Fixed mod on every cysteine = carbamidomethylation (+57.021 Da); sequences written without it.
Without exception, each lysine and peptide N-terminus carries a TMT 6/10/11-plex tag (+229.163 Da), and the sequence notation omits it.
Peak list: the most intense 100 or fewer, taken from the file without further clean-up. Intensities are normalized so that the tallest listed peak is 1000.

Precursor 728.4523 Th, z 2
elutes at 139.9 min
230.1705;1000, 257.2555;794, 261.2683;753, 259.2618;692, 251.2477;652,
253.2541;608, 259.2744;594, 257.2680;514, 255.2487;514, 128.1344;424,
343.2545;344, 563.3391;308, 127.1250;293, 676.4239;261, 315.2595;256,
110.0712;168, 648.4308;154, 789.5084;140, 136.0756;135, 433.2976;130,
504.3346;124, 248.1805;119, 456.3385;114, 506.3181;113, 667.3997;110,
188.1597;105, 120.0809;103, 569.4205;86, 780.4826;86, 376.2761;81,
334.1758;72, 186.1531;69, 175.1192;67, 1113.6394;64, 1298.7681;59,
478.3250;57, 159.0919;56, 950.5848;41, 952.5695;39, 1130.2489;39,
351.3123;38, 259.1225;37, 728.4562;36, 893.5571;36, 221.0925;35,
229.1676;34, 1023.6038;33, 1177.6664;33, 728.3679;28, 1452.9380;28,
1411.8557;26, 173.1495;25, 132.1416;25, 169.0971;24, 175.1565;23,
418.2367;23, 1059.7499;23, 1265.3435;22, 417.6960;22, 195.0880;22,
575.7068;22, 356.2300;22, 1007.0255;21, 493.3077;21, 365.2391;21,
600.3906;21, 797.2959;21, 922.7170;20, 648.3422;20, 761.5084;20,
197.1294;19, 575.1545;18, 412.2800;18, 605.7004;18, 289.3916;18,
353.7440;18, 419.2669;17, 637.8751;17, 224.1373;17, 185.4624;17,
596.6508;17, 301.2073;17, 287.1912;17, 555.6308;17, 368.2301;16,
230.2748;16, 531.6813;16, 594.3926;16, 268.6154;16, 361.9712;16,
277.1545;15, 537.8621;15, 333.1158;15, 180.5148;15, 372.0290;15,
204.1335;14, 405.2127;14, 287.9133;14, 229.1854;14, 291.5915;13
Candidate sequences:
- LYGIIYAGK: 0.99
Modified residues: only the fixed ones
Formula: C65[13C]8H116N12[15N]2O16
Mass error: -0.2 ppm
Matched intensity: 37%
Bonds covered: 8 of 8
Protein match: Staphylococcal nuclease domain-containing protein 1 (MGAL_10B092222A, A0A8B6CGD1)
Position in protein: 160-168
Order taken from the database: none
Ions assigned:
  230.1705 intact tag
  128.1344 reporter ion
  343.2545 b1
  563.3391 b3
  127.1250 reporter ion
  676.4239 b4
  315.2595 a1
  648.4308 a4
  789.5084 b5
  136.0756 imm. Y
  433.2976 y2
  504.3346 y3
  506.3181 b2
  667.3997 y4
  780.4826 y5
  376.2761 y1
  334.1758 int YGI
  478.3250 a2
  950.5848 y7
  952.5695 b6
  728.4562 p 2+
  1023.6038 b7
  761.5084 a5
  405.2127 int IYAG

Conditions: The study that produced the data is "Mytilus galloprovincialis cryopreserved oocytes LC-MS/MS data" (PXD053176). The sample is from Mytilus galloprovincialis. Sample details: material: oocytes; multiplexed conditions: seawater control, DMSO 1.5 M, ethylene glycol 1.5 M, each cryoprotectant with flash freezing or monitored slow freezing; fraction: 8. Enzyme used for proteolysis: trypsin. Analysis was carried out on LTQ Orbitrap Elite.